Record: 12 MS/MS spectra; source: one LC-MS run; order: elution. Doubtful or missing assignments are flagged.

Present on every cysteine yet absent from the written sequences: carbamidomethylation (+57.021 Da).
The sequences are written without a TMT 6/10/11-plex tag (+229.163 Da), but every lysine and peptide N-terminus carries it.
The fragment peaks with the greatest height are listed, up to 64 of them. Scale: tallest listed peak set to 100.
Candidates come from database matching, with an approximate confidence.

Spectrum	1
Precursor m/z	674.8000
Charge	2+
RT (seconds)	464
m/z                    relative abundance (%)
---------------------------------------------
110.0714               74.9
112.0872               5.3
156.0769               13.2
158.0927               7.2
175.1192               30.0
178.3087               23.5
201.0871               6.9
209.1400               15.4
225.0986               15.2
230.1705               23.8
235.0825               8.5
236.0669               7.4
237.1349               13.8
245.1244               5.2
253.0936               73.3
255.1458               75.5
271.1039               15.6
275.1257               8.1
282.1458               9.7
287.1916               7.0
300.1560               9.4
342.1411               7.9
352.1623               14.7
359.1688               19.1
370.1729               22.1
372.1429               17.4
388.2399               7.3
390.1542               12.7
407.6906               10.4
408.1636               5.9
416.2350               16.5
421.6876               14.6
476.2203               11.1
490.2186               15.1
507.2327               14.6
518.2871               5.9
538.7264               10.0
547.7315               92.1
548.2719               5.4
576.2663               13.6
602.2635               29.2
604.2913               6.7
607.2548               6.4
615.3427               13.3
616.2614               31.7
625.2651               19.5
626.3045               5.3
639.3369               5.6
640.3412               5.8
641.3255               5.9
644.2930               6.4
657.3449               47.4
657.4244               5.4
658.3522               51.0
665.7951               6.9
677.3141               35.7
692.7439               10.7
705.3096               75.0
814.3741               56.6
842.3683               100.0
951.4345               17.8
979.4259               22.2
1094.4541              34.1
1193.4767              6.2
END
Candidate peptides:
- GECEHHDHV (0.99)
Formula: C52[13C]4H82N17[15N]O19S; Observed mass: 1347.585 Da
Labelled peaks: [(110.0714, "immonium H"), (225.0986, "int. HD-CO"), (230.1705, "tag ion"), (237.1349, "y2-H2O"), (253.0936, "int. HD"), (255.1458, "y2"), (275.1257, "int. HH"), (287.1916, "b1"), (352.1623, "y3-H2O"), (370.1729, "y3"), (388.2399, "a2"), (390.1542, "int. HHD"), (416.2350, "b2"), (421.6876, "b5++"), (490.2186, "b6++"), (507.2327, "y4"), (538.7264, "b7-H2O++"), (547.7315, "b7++"), (548.2719, "a3"), (576.2663, "b3"), (607.2548, "b8-H2O++"), (616.2614, "b8++"), (644.2930, "y5"), (665.7951, "prec-H2O++"), (677.3141, "a4"), (705.3096, "b4"), (814.3741, "a5"), (842.3683, "b5"), (951.4345, "a6"), (979.4259, "b6"), (1094.4541, "b7")]

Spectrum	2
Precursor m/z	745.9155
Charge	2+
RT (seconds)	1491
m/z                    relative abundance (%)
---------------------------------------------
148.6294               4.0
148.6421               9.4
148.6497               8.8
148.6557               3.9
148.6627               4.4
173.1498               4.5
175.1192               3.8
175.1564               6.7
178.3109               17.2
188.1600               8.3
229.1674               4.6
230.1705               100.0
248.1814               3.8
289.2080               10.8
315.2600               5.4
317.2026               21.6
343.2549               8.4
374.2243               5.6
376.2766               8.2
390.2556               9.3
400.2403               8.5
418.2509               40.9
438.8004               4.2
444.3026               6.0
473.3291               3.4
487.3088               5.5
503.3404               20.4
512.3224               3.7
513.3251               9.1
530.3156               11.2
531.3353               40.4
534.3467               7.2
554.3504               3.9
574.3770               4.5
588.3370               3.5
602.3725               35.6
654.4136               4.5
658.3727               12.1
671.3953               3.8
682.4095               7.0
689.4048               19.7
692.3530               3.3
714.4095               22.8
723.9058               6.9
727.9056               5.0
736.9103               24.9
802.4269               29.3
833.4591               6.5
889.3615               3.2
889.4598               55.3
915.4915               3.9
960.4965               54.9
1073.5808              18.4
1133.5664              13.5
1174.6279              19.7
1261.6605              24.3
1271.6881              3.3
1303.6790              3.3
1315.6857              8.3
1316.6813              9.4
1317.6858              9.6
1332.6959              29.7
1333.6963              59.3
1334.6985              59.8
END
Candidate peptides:
- STIASGSQD(-18.01)GK (0.85)
Formula: C57[13C]8H109N15[15N]2O22; Source protein: Protein transport protein SEC13 homolog B (SEC13B, O64740); Observed mass: 1489.816 Da
Labelled peaks: [(230.1705, "tag ion"), (289.2080, "a1"), (317.2026, "b1"), (376.2766, "y1"), (390.2556, "a2"), (400.2403, "b2-H2O"), (418.2509, "b2"), (503.3404, "a3"), (513.3251, "b3-H2O"), (530.3156, "y3"), (531.3353, "b3"), (574.3770, "a4"), (602.3725, "b4"), (658.3727, "y4"), (671.3953, "b5-H2O"), (689.4048, "b5"), (736.9103, "prec-H2O++"), (802.4269, "y6"), (833.4591, "b7"), (889.4598, "y7"), (960.4965, "y8"), (1073.5808, "y9"), (1174.6279, "y10")]

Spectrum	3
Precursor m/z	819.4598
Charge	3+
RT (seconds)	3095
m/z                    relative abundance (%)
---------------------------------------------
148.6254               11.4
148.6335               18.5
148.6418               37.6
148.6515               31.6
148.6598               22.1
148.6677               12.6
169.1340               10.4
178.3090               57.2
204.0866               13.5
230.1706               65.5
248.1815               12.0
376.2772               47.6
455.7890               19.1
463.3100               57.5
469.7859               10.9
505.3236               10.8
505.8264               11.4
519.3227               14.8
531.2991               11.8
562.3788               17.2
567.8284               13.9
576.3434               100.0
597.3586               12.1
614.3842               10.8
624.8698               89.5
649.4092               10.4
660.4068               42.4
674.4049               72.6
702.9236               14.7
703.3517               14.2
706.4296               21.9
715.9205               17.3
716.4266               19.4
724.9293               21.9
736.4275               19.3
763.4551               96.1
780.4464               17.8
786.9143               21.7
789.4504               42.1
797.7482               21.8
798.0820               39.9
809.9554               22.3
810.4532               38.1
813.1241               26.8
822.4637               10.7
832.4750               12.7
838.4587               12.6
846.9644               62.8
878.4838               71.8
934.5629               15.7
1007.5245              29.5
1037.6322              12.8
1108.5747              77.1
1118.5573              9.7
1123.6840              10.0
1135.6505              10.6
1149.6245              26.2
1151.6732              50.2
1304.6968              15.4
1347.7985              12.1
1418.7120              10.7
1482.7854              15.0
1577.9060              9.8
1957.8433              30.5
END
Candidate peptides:
- VERPQVVNPVTEN(+0.98)GGSVSK picked at isotope +1 (0.90)
Formula: C100[13C]8H181N27[15N]2O35; Source protein: Protein CLMP1 (CLMP1, O48802); Observed mass: 2455.358 Da (M+1 peak)
Labelled peaks: [(230.1706, "tag ion"), (376.2772, "y1"), (463.3100, "y2"), (469.7859, "b6++"), (519.3227, "b7++"), (562.3788, "y3"), (567.8284, "b8-NH3++"), (576.3434, "b8++"), (597.3586, "b3-NH3"), (614.3842, "b3"), (624.8698, "b9++"), (649.4092, "y4"), (674.4049, "b10++"), (706.4296, "y5"), (715.9205, "b11-H2O++"), (716.4266, "b11-H2O++ isotope"), (724.9293, "b11++"), (763.4551, "y6"), (780.4464, "b12-H2O++"), (789.4504, "b12++"), (813.1241, "prec-H2O+++"), (822.4637, "b5-NH3"), (846.9644, "b13++"), (878.4838, "y7"), (1007.5245, "y8"), (1037.6322, "b7"), (1108.5747, "y9"), (1123.6840, "a8"), (1151.6732, "b8"), (1304.6968, "y11"), (1347.7985, "b10"), (1577.9060, "b12")]

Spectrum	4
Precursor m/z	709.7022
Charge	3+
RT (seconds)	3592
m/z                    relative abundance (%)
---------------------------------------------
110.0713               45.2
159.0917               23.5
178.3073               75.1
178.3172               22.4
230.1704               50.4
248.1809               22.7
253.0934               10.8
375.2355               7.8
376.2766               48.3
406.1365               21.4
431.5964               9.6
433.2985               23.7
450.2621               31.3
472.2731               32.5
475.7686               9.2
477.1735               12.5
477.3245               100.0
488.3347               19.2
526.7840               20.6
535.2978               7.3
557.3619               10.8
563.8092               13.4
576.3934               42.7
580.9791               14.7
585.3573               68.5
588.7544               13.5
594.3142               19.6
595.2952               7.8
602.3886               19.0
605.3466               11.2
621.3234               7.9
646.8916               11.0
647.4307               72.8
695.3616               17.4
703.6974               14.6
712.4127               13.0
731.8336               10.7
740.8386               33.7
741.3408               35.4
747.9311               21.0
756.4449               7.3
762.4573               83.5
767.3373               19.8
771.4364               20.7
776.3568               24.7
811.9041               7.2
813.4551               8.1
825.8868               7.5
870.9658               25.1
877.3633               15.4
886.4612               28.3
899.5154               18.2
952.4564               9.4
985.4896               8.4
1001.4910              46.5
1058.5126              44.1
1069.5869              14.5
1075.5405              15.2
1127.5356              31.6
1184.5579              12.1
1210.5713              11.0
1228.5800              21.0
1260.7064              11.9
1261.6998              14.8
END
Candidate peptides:
- GANLWDDGS(-18.01)THDAVTK (0.65)
- GANLWDDGST(-18.01)HDAVTK (0.25)
Too few site-determining ions to place the modification firmly.
Observed mass: 2126.085 Da
Labelled peaks for the first candidate: [(110.0713, "immonium H"), (159.0917, "immonium W"), (230.1704, "tag ion"), (253.0934, "int. HD"), (376.2766, "y1"), (450.2621, "y6++"), (472.2731, "b3"), (477.3245, "y2"), (526.7840, "y8-NH3++"), (535.2978, "y8++"), (557.3619, "a4"), (563.8092, "y9++"), (576.3934, "y3"), (585.3573, "b4"), (621.3234, "y10++"), (647.4307, "y4"), (703.6974, "prec-H2O+++"), (731.8336, "b12-H2O++"), (740.8386, "b12++"), (741.3408, "b12++ isotope"), (762.4573, "y5"), (771.4364, "b5"), (776.3568, "b13++"), (825.8868, "b14++"), (886.4612, "b6"), (899.5154, "y6"), (1001.4910, "b7"), (1058.5126, "b8"), (1069.5869, "y8"), (1127.5356, "b9"), (1210.5713, "b10-H2O"), (1228.5800, "b10")]

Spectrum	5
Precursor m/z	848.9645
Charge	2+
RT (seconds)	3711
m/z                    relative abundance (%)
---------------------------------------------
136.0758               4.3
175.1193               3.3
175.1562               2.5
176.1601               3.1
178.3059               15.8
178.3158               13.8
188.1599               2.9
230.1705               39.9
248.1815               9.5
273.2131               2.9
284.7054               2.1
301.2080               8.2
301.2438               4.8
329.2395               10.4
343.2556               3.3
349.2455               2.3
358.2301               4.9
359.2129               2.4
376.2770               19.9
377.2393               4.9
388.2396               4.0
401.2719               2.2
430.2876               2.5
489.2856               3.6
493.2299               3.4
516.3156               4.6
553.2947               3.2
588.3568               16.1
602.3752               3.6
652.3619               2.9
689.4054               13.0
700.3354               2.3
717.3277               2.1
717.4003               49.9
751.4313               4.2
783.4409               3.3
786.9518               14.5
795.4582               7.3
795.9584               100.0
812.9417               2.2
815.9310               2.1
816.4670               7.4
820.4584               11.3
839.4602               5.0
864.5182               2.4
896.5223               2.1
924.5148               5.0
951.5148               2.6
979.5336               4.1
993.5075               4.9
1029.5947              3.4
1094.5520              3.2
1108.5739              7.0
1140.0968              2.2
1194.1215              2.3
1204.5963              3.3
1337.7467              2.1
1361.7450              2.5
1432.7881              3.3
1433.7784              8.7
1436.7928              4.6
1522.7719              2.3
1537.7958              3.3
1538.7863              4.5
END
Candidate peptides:
- ASTLTFEEPDK picked at isotope +1 (0.99)
Formula: C70[13C]8H124N14[15N]2O25; Observed mass: 1695.914 Da (M+1 peak)
Labelled peaks: [(230.1705, "tag ion"), (273.2131, "a1"), (301.2080, "b1"), (376.2770, "y1"), (388.2396, "b2"), (489.2856, "b3"), (588.3568, "y3"), (602.3752, "b4"), (717.4003, "y4"), (839.4602, "prec-H2O++"), (979.5336, "b7"), (993.5075, "y6"), (1094.5520, "y7"), (1108.5739, "b8")]

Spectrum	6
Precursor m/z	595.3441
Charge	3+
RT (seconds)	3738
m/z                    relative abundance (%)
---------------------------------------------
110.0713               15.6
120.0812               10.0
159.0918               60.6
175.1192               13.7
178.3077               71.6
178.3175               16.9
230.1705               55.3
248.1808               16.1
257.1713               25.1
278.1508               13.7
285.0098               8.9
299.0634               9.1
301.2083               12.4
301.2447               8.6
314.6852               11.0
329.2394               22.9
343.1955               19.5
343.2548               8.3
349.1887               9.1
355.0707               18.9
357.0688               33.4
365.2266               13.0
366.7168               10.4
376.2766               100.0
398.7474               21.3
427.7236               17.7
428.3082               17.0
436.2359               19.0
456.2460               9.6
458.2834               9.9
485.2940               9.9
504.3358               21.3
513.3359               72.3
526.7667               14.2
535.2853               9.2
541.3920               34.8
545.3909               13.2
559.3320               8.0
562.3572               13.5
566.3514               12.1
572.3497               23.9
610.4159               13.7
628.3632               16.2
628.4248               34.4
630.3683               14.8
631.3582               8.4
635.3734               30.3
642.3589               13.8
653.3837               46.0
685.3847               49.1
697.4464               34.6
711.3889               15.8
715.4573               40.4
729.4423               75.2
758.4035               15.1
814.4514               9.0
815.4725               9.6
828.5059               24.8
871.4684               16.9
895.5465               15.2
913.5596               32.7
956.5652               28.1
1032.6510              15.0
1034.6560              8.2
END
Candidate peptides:
- VVISSPTWGN(+0.98)HK (0.99)
Formula: C76[13C]8H132N18[15N]2O22; Observed mass: 1783.010 Da
Labelled peaks: [(110.0713, "immonium H"), (159.0918, "immonium W"), (230.1705, "tag ion"), (257.1713, "y2++"), (301.2447, "a1"), (314.6852, "y3++"), (329.2394, "b1"), (343.1955, "y4++"), (376.2766, "y1"), (427.7236, "y5-NH3++"), (428.3082, "b2"), (436.2359, "y5++"), (513.3359, "y2"), (535.2853, "y7++"), (541.3920, "b3"), (610.4159, "b4-H2O"), (628.3632, "y3"), (628.4248, "b4"), (685.3847, "y4"), (697.4464, "b5-H2O"), (715.4573, "b5"), (871.4684, "y5"), (895.5465, "b7-H2O"), (913.5596, "b7")]

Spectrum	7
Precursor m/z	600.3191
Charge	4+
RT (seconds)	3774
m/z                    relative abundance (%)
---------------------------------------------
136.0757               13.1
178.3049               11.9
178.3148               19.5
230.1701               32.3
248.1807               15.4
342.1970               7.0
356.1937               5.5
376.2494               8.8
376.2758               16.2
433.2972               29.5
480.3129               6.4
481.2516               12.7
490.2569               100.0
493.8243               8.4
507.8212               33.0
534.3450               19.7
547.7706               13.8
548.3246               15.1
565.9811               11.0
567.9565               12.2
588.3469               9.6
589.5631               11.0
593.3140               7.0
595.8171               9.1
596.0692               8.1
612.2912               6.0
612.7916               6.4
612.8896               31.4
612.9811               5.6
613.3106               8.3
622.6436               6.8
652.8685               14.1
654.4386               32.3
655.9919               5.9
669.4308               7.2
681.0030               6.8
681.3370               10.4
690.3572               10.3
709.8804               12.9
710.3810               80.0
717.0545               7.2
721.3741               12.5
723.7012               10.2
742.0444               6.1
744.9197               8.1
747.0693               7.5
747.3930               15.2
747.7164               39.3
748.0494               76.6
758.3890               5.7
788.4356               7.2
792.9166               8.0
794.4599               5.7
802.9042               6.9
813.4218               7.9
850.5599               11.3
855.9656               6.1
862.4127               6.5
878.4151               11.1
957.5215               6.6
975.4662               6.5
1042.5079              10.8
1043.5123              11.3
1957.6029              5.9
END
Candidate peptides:
- TGGLMKEEDYPYTGK, carrying a sodium ion in place of a proton (+21.982 Da) at an undetermined site (0.90)
Observed mass: 2397.247 Da
Labelled peaks: [(136.0757, "immonium Y"), (230.1701, "tag ion"), (376.2758, "y1"), (433.2972, "y2"), (534.3450, "y3"), (547.7706, "y7++"), (588.3469, "b7++"), (595.8171, "prec-H2O++++"), (596.0692, "prec-H2O++++ isotope"), (612.2912, "y8++"), (612.7916, "y8++ isotope"), (652.8685, "b8++"), (721.3741, "b9++"), (794.4599, "y5"), (802.9042, "b10++"), (957.5215, "y6")]

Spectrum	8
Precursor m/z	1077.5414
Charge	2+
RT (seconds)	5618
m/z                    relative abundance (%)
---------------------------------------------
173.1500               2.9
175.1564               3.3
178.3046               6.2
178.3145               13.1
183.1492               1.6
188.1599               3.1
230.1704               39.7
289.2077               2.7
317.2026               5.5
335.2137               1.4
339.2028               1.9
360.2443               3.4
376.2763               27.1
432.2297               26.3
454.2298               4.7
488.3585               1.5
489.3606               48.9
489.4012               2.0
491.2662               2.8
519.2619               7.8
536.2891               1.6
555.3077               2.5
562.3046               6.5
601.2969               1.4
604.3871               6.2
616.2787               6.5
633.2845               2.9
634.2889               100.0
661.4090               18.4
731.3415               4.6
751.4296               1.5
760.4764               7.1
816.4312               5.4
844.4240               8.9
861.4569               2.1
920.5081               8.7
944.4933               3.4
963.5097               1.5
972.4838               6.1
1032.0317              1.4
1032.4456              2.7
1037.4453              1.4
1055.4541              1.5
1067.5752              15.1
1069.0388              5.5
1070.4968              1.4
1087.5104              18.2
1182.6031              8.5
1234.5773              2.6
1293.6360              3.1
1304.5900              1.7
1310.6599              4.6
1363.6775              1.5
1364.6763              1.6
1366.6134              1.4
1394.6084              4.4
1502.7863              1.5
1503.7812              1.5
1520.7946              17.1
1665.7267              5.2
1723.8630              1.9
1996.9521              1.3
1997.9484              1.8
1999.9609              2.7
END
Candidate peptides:
- SDSDPLQDFCVGDLK (0.99)
Formula: C87[13C]8H150N20[15N]2O32S; Observed mass: 2153.068 Da
Labelled peaks: [(230.1704, "tag ion"), (289.2077, "a1"), (317.2026, "b1"), (339.2028, "int. PLQ"), (376.2763, "y1"), (432.2297, "b2"), (454.2298, "int. DPLQ"), (489.3606, "y2"), (491.2662, "a3"), (519.2619, "b3"), (601.2969, "int. PLQDF"), (604.3871, "y3"), (616.2787, "b4-H2O"), (634.2889, "b4"), (661.4090, "y4"), (731.3415, "b5"), (760.4764, "y5"), (816.4312, "a6"), (844.4240, "b6"), (920.5081, "y6"), (944.4933, "a7"), (972.4838, "b7"), (1067.5752, "y7"), (1069.0388, "prec-NH3++"), (1087.5104, "b8"), (1182.6031, "y8"), (1234.5773, "b9"), (1293.6360, "y9-NH3"), (1310.6599, "y9"), (1366.6134, "a10"), (1394.6084, "b10"), (1502.7863, "y11-H2O"), (1503.7812, "y11-NH3"), (1520.7946, "y11"), (1665.7267, "b13")]

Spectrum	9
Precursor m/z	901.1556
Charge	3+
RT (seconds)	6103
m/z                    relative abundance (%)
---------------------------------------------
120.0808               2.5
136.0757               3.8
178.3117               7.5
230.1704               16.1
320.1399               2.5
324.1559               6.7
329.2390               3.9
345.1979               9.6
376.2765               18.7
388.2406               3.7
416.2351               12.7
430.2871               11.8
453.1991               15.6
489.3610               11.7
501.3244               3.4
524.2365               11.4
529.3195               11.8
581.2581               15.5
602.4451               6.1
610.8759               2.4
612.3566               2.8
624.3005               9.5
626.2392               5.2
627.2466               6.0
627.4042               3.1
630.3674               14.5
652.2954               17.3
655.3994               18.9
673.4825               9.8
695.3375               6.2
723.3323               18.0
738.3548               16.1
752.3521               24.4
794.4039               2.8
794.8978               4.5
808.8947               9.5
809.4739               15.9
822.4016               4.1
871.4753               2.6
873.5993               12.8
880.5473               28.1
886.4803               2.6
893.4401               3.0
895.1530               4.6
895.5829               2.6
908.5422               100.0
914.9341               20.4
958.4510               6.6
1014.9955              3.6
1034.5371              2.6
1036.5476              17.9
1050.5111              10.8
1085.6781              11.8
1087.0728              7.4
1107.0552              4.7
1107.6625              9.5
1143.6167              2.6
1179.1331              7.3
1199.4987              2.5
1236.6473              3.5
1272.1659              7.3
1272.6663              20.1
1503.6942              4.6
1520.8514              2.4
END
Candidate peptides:
- DAITPGSYFGNEIPDSIAIIK with a sodium ion in place of a proton (+21.982 Da) (unlocalised) (0.90)
Source protein: Gamma-glutamyl peptidase 1 (GGP1, Q9M0A7); Observed mass: 2700.445 Da
Labelled peaks: [(120.0808, "immonium F"), (136.0757, "immonium Y"), (230.1704, "tag ion"), (345.1979, "b1"), (376.2765, "y1"), (388.2406, "a2"), (416.2351, "b2"), (489.3610, "y2"), (501.3244, "a3"), (529.3195, "b3"), (602.4451, "y3"), (612.3566, "b4-H2O"), (630.3674, "b4"), (673.4825, "y4"), (871.4753, "b7"), (873.5993, "y6"), (895.1530, "prec-H2O+++"), (1034.5371, "b8"), (1036.5476, "y17++"), (1085.6781, "y8"), (1087.0728, "y18++"), (1143.6167, "y19++"), (1179.1331, "y20++"), (1503.6942, "b12"), (1520.8514, "y12")]

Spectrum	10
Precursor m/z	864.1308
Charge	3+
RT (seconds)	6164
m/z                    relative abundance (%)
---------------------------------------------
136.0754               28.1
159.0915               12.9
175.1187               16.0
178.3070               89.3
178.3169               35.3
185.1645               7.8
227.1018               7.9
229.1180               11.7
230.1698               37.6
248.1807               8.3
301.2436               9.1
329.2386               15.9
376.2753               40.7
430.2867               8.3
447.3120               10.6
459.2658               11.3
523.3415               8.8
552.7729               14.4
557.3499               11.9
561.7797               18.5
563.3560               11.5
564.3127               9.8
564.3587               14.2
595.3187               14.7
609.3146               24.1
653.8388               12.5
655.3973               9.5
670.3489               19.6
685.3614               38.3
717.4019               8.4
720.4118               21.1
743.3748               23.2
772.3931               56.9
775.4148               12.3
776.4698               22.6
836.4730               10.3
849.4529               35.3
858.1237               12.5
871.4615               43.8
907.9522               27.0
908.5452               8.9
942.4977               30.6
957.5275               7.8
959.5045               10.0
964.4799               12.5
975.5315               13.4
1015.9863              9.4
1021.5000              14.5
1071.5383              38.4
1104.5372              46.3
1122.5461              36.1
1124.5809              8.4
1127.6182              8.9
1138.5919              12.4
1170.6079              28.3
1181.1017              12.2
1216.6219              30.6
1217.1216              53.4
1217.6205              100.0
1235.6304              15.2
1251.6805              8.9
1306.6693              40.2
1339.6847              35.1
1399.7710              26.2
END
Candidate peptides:
- VDLYEN(+0.98)GTIAIVEAVSPELGNR picked at isotope +1 (0.90)
Formula: C111[13C]4H186N27[15N]O39; Observed mass: 2589.371 Da (M+1 peak)
Labelled peaks: [(136.0754, "immonium Y"), (175.1187, "y1"), (227.1018, "int. PE"), (229.1180, "int. DL"), (230.1698, "tag ion"), (301.2436, "a1"), (329.2386, "b1"), (459.2658, "y4"), (557.3499, "b3"), (685.3614, "y6"), (720.4118, "b4"), (772.3931, "y7"), (849.4529, "b5"), (871.4615, "y8"), (942.4977, "y9"), (964.4799, "b6"), (1021.5000, "b7"), (1071.5383, "y10"), (1104.5372, "b8-H2O"), (1122.5461, "b8"), (1170.6079, "y11"), (1217.6205, "b9-H2O"), (1235.6304, "b9"), (1306.6693, "b10")]

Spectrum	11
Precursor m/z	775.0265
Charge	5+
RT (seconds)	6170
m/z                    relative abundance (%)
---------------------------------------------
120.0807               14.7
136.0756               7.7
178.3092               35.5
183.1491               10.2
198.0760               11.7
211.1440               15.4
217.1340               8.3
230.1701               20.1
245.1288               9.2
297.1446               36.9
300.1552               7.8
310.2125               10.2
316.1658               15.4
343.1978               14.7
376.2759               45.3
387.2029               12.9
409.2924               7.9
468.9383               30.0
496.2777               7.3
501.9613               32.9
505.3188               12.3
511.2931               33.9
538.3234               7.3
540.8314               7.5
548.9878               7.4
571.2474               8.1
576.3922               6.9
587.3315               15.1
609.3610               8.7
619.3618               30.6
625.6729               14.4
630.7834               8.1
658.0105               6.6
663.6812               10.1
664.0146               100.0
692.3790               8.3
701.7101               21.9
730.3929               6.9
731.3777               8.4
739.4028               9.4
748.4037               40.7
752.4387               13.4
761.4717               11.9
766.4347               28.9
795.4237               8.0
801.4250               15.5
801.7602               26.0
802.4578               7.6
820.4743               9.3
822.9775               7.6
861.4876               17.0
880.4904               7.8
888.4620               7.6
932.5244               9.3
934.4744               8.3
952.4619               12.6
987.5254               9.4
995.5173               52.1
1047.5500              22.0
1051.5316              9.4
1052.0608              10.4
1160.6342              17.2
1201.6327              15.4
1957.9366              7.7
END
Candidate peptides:
- KQEVHTN(-17.03)GPVLDDDILADPLVIDAIENEK (0.35)
- KQEVHTN(-17.03)GPVLDDDIIADPLVIDAIENEK (0.35)
Leucine and isoleucine cannot be told apart here.
Observed mass: 3870.096 Da
Labelled peaks for the first candidate: [(183.1491, "int. PL-CO"), (211.1440, "int. PL"), (230.1701, "tag ion"), (300.1552, "int. LAD"), (310.2125, "int. PVL"), (376.2759, "y1"), (505.3188, "y2"), (511.2931, "b10+++"), (538.3234, "int. PLVID"), (540.8314, "b5++"), (548.9878, "b11+++"), (587.3315, "b12+++"), (609.3610, "int. PLVIDA"), (619.3618, "y3"), (625.6729, "b13+++"), (664.0146, "b14+++"), (701.7101, "b15+++"), (730.3929, "y4-H2O"), (731.3777, "y4-NH3"), (739.4028, "b16+++"), (748.4037, "y4"), (766.4347, "b10++"), (801.4250, "b18+++"), (801.7602, "b18+++ isotope"), (822.9775, "b11++"), (861.4876, "y5"), (880.4904, "b12++"), (932.5244, "y6"), (995.5173, "b14++"), (1047.5500, "y7"), (1052.0608, "b15++"), (1160.6342, "y8"), (1201.6327, "b18++")]

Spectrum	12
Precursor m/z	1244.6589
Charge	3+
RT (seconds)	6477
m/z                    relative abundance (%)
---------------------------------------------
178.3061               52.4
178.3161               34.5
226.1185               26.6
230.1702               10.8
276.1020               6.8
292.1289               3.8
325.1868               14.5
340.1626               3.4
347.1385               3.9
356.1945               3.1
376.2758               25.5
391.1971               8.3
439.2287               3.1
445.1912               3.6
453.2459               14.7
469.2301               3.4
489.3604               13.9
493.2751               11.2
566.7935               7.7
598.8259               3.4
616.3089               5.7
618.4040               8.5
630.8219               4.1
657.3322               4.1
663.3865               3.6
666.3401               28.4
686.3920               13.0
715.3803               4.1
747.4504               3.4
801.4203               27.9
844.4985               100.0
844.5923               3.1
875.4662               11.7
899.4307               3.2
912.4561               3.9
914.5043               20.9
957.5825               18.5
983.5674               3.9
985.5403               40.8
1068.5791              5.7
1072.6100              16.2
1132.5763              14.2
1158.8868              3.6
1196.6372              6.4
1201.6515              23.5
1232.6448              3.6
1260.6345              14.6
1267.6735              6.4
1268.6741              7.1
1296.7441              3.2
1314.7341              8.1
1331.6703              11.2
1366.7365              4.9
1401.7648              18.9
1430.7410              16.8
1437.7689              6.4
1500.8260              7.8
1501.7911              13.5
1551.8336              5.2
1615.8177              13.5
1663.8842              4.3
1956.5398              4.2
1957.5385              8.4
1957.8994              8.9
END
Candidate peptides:
- ELVDDLAM(+15.99)QAVANPQVQYVSIEDIPEEIK picked at isotope +1 (0.98)
Formula: C159[13C]8H270N36[15N]2O55S; Observed mass: 3730.955 Da (M+1 peak)
Labelled peaks: [(226.1185, "int. PQ"), (230.1702, "tag ion"), (276.1020, "int. M(+15.99)Q"), (292.1289, "int. QY"), (325.1868, "int. PQV"), (340.1626, "int. NPQ"), (347.1385, "int. AM(+15.99)Q"), (356.1945, "int. QVQ"), (376.2758, "y1"), (391.1971, "int. VQY"), (439.2287, "int. NPQV"), (445.1912, "int. SIED"), (453.2459, "int. PQVQ"), (469.2301, "int. IPEE"), (489.3604, "y2"), (616.3089, "int. PQVQY"), (618.4040, "y3"), (686.3920, "b4"), (715.3803, "int. PQVQYV"), (747.4504, "y4"), (801.4203, "b5"), (844.4985, "y5"), (914.5043, "b6"), (957.5825, "y6"), (985.5403, "b7"), (1068.5791, "b8-CH4SO"), (1072.6100, "y7"), (1132.5763, "b8"), (1196.6372, "b9-CH4SO"), (1201.6515, "y8"), (1232.6448, "a9"), (1260.6345, "b9"), (1267.6735, "b10-CH4SO"), (1268.6741, "b10-CH4SO isotope"), (1314.7341, "y9"), (1331.6703, "b10"), (1366.7365, "b11-CH4SO"), (1401.7648, "y10"), (1430.7410, "b11"), (1500.8260, "y11"), (1615.8177, "b13")]

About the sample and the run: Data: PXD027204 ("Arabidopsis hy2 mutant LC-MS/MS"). This sample is of Arabidopsis thaliana origin. The study asks how the phytochromobilin synthase gene HY2 takes part in the salt stress response of Arabidopsis. Seedlings of wild type (Col-4) and the hy2 mutant were treated with 200 mM NaCl or water (mock) for 5 h. Proteins were compared by TMT6-labelled quantitative proteomics with peptide pre-fractionation. Enzymatic digestion was performed using trypsin. Acquisition: HCD on Orbitrap Fusion Lumos.